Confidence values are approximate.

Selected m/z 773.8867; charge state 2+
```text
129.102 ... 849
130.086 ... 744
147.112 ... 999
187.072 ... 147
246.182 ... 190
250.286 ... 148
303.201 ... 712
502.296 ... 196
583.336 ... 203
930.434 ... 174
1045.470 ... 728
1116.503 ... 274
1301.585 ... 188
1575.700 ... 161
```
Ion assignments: 147.112 y1, 246.182 y2, 303.201 y3, 502.296 y5, 583.336 b5, 930.434 b8, 1045.470 b9, 1116.503 b10, 1301.585 b12, 129.102 y1-18, 130.086 y1-17, 187.072 int. DA
Top hit: RGQIQSMEDAQGVK
Probability: 99%
Modifications: none | Chemical formula: C62H107N21O23S | Monoisotopic mass: 1545.7569 Da | Error: +1.2 ppm | Share of listed intensity explained: 95% | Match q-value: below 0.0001 | Measured neutral mass: 1545.759 Da

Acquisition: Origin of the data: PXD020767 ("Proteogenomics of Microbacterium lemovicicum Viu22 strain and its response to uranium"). The sample was obtained from Microbacterium sp. LEw-1055. The sample: strain: Viu22. Cleaved with trypsin. Tandem mass spectra were obtained on Q Exactive HF.